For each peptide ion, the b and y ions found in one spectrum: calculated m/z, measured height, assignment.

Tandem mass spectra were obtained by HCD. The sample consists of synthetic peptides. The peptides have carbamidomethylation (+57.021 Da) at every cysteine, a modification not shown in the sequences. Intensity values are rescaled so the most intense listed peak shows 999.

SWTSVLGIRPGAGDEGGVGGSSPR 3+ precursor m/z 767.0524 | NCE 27
175.1190 <20>[y1]  252.1323 <10>[y5(2+)]  272.1717 <20>[y2]  274.1186 <380>[b2]  375.1663 <80>[b3]
446.2358 <10>[y4]  462.1983 <10>[b4]  503.2572 <30>[y5]  560.2787 <150>[y6]  561.2667 <60>[b5]
650.2998 <130>[y15(2+)]  659.3471 <30>[y7]  674.3508 <20>[b6]  716.3686 <30>[y8]  728.3504 <210>[y16(2+)]
731.3723 <10>[b7]  773.3900 <60>[y9]  784.8924 <140>[y17(2+)]  813.4031 <999>[y18(2+)]  869.9452 <989>[y19(2+)]
870.4392 <909>[b18(2+)]  902.4326 <60>[y10]  919.4794 <190>[y20(2+)]  927.4607 <10>[b20(2+)]  962.9954 <430>[y21(2+)]
1000.5574 <70>[b9]  1013.5192 <719>[y22(2+)]  1299.5924 <60>[y15]

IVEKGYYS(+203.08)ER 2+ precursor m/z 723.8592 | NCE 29
213.1598 <509>[b2]  342.2024 <120>[b3]  553.2617 <380>[y7(2+)]  617.7830 <160>[y8(2+)]  667.3171 <120>[y9(2+)]
757.3363 <100>[y4]  977.4211 <999>[y6]  1105.5160 <270>[y7]  1234.5586 <390>[y8]

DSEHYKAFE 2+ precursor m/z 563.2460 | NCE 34
148.0604 <999>[y1]  203.0663 <190>[b2]  295.1288 <779>[y2]  332.1089 <20>[b3]  366.1660 <40>[y3]
380.6667 <40>[b6(2+)]  397.6952 <559>[y6(2+)]  416.1852 <130>[b7(2+)]  462.2165 <100>[y7(2+)]  469.1678 <460>[b4]
489.7194 <260>[b8(2+)]  494.2609 <250>[y4]  505.7325 <270>[y8(2+)]  632.2311 <270>[b5]  657.3243 <280>[y5]
760.3260 <170>[b6]  794.3832 <190>[y6]  831.3632 <330>[b7]  923.4258 <20>[y7]  978.4316 <70>[b8]